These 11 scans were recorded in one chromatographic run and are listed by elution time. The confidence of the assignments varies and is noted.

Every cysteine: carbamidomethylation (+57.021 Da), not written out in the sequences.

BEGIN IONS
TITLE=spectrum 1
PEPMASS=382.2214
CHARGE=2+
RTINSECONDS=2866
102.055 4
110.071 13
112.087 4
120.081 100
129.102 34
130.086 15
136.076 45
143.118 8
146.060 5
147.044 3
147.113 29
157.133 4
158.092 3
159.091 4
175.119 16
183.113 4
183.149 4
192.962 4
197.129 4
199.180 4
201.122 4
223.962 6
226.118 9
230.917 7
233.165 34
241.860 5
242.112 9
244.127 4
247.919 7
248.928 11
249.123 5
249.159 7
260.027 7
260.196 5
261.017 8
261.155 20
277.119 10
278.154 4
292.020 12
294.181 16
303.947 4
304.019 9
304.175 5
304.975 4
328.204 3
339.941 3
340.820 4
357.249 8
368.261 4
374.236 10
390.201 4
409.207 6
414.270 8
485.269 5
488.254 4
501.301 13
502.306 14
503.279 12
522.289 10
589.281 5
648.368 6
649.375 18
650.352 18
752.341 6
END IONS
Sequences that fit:
  IAGFEVK [0.40]
  IFGGEIK [0.10]
  none of these [0.50]
More than one peptide fits the precursor and some of the fragments.
Ion assignments (first sequence):
120.081,immonium F
129.102,y1-H2O
147.113,y1
650.352,y6
130.086,y1-NH3
522.289,y4
157.133,a2
102.055,immonium E

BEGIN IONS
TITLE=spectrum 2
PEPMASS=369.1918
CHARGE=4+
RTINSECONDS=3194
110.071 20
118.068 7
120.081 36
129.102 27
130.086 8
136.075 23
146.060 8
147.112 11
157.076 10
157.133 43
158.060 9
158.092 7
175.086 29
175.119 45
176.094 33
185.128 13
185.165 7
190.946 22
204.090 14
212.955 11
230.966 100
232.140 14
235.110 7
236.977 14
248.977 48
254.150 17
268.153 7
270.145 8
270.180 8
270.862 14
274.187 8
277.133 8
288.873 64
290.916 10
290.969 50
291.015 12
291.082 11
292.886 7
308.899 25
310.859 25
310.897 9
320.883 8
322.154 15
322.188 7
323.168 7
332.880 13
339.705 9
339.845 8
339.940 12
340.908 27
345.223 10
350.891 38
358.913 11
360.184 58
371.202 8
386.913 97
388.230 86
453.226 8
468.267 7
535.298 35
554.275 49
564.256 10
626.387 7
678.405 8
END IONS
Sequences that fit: unknown

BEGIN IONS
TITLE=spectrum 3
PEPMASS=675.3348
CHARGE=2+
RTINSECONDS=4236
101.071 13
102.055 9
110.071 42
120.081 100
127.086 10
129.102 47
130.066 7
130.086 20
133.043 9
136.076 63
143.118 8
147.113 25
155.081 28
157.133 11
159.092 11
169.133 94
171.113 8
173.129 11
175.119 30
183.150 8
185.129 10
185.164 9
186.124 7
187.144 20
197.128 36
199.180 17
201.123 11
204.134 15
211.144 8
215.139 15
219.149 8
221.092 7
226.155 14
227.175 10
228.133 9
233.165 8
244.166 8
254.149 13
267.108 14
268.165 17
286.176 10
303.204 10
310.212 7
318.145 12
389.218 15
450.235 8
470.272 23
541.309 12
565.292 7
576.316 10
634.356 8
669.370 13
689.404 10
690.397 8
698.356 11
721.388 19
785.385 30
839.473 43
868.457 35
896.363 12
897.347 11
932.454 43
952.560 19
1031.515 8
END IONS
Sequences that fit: no reliable match
Some peaks fit a peptide that may have been co-isolated: LATLLGLQAPPTR, 2+, precursor 675.91. Ions: y1 175.119, b2 185.129, b3 286.176, y4 470.272, y5 541.309, y6 669.370, y8 839.473, y9 952.560

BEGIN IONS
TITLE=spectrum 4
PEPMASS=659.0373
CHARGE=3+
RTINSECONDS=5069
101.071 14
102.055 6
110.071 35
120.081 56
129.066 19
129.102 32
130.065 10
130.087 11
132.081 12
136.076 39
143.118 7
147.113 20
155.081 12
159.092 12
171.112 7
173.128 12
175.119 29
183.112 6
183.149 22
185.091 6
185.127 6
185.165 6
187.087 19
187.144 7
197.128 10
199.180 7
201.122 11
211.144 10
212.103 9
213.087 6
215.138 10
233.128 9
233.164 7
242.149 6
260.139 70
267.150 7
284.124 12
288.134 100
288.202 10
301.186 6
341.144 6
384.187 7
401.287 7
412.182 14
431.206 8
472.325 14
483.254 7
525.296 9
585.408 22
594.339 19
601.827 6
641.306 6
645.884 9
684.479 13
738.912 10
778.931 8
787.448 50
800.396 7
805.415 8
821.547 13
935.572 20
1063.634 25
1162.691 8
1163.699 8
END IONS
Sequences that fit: not identified

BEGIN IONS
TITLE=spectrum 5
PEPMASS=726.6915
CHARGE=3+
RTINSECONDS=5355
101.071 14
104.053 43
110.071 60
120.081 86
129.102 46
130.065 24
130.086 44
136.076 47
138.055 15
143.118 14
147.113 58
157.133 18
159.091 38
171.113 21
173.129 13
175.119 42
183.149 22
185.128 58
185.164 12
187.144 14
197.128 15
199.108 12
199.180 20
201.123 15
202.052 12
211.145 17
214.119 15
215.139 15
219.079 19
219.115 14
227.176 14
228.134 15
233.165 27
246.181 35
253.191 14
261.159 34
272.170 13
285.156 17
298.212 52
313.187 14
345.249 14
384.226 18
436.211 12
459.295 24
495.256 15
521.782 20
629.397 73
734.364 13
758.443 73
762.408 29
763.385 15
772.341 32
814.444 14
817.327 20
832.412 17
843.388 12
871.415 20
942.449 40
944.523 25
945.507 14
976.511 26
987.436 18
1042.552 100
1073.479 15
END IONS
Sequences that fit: unidentified

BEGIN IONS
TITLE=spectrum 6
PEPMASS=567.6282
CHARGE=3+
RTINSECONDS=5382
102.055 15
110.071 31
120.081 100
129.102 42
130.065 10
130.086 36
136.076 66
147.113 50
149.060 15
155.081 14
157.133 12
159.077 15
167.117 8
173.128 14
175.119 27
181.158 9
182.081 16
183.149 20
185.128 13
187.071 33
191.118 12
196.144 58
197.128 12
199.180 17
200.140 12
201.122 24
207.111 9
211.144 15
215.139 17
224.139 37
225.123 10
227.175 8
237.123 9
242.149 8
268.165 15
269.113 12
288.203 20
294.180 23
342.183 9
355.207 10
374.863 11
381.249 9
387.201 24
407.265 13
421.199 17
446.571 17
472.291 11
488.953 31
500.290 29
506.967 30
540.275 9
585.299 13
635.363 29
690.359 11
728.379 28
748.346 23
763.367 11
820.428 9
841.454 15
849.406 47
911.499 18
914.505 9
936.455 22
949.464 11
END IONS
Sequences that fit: unidentified

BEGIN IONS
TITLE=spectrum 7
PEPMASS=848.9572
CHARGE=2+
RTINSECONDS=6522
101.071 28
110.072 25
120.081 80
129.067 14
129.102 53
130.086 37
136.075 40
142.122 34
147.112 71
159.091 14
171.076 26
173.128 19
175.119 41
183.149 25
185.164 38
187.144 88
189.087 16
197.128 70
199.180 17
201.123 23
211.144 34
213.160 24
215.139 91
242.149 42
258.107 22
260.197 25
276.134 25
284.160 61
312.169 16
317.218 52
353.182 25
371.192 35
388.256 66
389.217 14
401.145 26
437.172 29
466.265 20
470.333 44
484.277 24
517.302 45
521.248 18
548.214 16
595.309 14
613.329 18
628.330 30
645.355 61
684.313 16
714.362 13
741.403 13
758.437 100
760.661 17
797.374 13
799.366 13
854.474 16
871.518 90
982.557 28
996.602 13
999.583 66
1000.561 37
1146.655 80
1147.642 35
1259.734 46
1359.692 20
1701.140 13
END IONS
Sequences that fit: unassigned

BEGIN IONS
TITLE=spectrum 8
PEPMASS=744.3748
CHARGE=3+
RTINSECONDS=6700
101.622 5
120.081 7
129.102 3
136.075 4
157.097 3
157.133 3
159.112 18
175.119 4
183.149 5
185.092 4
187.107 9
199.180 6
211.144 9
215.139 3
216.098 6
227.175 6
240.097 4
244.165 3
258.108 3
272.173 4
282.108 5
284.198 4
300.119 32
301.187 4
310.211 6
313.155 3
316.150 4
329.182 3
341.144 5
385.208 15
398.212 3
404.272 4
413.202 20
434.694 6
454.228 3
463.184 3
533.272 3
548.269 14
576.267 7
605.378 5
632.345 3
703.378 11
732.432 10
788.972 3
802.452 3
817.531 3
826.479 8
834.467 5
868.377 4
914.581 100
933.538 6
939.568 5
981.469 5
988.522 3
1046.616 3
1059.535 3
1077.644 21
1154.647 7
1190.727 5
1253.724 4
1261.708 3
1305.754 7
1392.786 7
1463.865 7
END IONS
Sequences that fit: none found

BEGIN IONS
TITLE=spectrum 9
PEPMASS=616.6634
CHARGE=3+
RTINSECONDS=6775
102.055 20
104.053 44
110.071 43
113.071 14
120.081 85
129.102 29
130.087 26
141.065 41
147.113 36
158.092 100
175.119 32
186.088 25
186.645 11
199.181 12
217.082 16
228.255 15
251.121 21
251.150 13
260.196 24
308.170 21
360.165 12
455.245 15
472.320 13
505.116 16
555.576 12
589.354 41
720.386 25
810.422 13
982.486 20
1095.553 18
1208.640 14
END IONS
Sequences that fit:
  NAFGLHLIDFMSEILK [0.90]
Modified residues: none
Bonds covered: 7 of 15
Protein's organism: Homo sapiens
Order not shown by the fragments: N1-A2, F3-H6, D9-F10, S12-I14
Ion assignments:
158.092,a2
120.081,immonium F
104.053,immonium M
110.071,immonium H
589.354,y5
147.113,y1
129.102,y1-H2O
130.087,y1-NH3
186.088,b2
720.386,y6
260.196,y2
308.170,int(GLH)
102.055,immonium E
982.486,y8
217.082,int(SE)
1208.640,y10
251.150,int(LH)

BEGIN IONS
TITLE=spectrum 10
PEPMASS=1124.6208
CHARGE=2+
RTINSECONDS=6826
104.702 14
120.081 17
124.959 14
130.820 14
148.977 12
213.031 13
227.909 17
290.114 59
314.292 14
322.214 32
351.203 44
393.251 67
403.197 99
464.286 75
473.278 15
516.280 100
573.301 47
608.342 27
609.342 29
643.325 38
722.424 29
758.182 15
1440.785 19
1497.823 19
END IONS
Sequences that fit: no reliable match

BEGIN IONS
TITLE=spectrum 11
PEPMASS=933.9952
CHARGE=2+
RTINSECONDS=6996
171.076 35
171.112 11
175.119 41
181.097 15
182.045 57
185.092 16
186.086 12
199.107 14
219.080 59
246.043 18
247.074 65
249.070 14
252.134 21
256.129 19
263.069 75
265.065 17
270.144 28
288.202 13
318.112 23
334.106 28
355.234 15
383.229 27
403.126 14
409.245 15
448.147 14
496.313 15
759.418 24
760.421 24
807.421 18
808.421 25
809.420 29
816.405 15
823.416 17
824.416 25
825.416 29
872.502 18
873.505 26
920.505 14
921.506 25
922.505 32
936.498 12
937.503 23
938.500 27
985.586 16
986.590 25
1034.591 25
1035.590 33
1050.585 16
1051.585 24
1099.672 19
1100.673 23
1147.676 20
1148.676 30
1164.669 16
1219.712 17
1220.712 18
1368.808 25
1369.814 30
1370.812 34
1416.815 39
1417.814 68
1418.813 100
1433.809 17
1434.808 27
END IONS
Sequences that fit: none found

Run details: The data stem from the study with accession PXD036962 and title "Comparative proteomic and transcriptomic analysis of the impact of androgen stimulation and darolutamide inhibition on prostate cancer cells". This one is from Homo sapiens. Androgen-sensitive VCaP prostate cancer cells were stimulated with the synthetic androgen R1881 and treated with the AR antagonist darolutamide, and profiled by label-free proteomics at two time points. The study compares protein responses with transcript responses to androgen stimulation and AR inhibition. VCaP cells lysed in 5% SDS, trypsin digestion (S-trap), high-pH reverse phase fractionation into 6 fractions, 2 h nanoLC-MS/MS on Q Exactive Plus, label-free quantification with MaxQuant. The sample: strain: VCaP; material: prostate cancer cell line. The protein sample was treated with trypsin for digestion. Setup: Q Exactive Plus, HCD.